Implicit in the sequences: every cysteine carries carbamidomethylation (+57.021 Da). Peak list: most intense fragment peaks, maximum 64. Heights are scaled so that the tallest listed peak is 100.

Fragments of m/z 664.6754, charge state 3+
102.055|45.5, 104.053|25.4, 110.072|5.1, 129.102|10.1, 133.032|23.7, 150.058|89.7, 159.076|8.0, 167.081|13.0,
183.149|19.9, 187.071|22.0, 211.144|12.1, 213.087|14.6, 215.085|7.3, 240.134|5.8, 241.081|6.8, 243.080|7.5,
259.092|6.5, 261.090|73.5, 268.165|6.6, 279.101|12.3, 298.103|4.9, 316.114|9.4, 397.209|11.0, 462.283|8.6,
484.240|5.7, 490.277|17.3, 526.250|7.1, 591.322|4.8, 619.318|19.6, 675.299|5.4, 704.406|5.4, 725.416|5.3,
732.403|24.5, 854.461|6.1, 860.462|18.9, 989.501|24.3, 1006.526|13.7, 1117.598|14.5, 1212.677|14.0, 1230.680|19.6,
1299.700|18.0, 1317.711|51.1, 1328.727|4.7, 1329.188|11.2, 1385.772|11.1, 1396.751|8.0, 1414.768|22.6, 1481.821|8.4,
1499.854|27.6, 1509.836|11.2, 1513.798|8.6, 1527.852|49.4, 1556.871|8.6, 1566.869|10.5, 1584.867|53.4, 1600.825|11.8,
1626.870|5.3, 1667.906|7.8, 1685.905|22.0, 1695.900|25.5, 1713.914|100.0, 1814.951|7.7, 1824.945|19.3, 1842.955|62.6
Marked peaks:
- y1 +M, 150.058
- y2 +E, 279.101
- y6, 675.299
- b2 +[-17.0265]-QK, 240.134
- b4 +LH, 490.277
- b5 +E, 619.318
- b6 +L, 732.403
- b7 +Q, 860.462
- b8 +E, 989.501
- b9 +K, 1117.598
- b10 +L, 1230.680
- b11 +S, 1317.711
- b12 +P, 1414.768
- b13 +L, 1527.852
- b14 +G, 1584.867
- b15 +E, 1713.914
- b16 +E, 1842.955
- y2-H2O, 261.090
- b10-H2O, 1212.677
- b11-H2O, 1299.700
- b12-H2O, 1396.751
- b13-H2O, 1509.836
- b14-H2O, 1566.869
- b15-H2O, 1695.900
- b16-H2O, 1824.945
- a4, 462.283
- a5, 591.322
- a6, 704.406
- a13, 1499.854
- a14, 1556.871
- a16, 1814.951
- int(GE-CO), 159.076
- int(PL-CO), 183.149
- int(GE), 187.071
- int(PL), 211.144
- int(EE-H2O), 241.081
- int(EE), 259.092
- int(PLG), 268.165
- int(GEE-H2O), 298.103
- int(GEE), 316.114
- int(PLGE), 397.209
- int(PLGEE), 526.250
- immonium E, 102.055
- immonium M, 104.053
- immonium H, 110.072
Candidates:
#1 [-17.0265]-QKLHELQEKLSPLGEEM (prob. 99%)
Chemical formula: C87H142N22O29S; Theoretical neutral mass: 1991.0034 Da; Error: +0.5 ppm; Matched intensity: 84%; Protein match: Apolipoprotein A-I (APOA1, P02647); Residues: 156-172; Protein's organism: Homo sapiens; Measured neutral mass: 1991.004 Da; Order not fixed by the main ion series: Q1-K2, L3-H4

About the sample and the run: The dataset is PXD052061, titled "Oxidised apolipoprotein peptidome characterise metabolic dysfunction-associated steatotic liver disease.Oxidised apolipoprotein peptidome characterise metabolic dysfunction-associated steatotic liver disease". The sample was prepared from Homo sapiens. Experimental condition: material: serum. Proteolytic digestion was not part of the sample preparation. Mass spectrometer: Q Exactive.